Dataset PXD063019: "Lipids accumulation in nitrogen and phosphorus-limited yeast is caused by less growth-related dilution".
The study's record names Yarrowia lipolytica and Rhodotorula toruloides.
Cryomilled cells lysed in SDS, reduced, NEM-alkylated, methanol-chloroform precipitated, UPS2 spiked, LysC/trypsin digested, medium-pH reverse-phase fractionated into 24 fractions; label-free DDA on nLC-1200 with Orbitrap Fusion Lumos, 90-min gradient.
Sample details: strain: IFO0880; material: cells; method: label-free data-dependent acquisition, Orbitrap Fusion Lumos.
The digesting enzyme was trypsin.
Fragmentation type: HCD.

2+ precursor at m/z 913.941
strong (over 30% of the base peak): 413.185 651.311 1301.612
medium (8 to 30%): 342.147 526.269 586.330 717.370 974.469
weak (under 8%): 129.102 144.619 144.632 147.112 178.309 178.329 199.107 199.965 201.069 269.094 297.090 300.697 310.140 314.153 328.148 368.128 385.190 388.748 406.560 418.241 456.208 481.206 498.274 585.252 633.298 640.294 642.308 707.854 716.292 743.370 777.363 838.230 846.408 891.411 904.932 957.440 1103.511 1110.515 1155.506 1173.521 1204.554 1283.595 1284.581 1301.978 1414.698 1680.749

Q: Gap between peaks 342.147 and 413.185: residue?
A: The gap is 71.038, which matches alanine (A), residue mass 71.037.

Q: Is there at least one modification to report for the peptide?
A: The answer is yes: N-ethylmaleimide on C1.

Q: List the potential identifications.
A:
  C[Nethylmaleimide]LALPTEQEMPARDK (confident, 99%)

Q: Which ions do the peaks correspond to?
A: y1-H2O 129.10 | y1 147.11 | int PT 199.11 | a1 201.07 | int PTE-H2O 310.14 | a2 314.15 | int PTE 328.15 | b2 342.15 | a3 385.19 | b3 413.19 | y3 418.24 | int PTEQ 456.21 | a4 498.27 | b4 526.27 | int PTEQE 585.25 | y5 586.33 | y11-H2O(2+) 642.31 | y11(2+) 651.31 | y12(2+) 707.85 | int PTEQEM 716.29 | y6 717.37 | y13(2+) 743.37 | y7 846.41 | precursor-H2O(2+) 904.93 | y8-NH3 957.44 | y8 974.47 | y9 1103.51 | b9 1110.52 | y10 1204.55 | y11-H2O 1283.60 | y11-NH3 1284.58 | y11 1301.61 | y12 1414.70

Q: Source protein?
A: 60s ribosomal protein l31 (AAT19DRAFT_15142, A0A2T0A6E2, Rhodotorula toruloides), residues 58 to 72; the same sequence is also encoded elsewhere (other genes: 1).